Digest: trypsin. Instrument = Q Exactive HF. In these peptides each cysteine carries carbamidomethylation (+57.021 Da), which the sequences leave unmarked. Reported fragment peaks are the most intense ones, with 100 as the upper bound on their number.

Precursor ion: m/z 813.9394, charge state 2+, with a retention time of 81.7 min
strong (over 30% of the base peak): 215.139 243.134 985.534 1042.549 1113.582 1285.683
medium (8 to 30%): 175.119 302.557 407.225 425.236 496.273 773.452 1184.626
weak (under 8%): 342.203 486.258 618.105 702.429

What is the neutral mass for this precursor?
It is 1625.864 Da, since (m/z − 1.00728) × 2 gives that value.

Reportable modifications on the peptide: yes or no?
None to report.

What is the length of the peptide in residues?
The peptide has 16 residues.

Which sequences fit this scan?
EIVTAAGPDAETLLAR
Reliability: very strong, 99%
Alternative assignments: none close

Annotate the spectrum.
175.119 -> y(1) | 773.452 -> y(7) | 985.534 -> y(9) | 1042.549 -> y(10) | 1113.582 -> y(11) | 1184.626 -> y(12) | 1285.683 -> y(13) | 243.134 -> b(2) | 342.203 -> b(3) | 425.236 -> b(4)-H2O | 496.273 -> b(5)-H2O | 215.139 -> a(2)

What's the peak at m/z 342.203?
Peak m/z 342.203 -> b(3): the first 3 residues (EIV), charge 1+.

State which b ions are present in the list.
b2 and b3.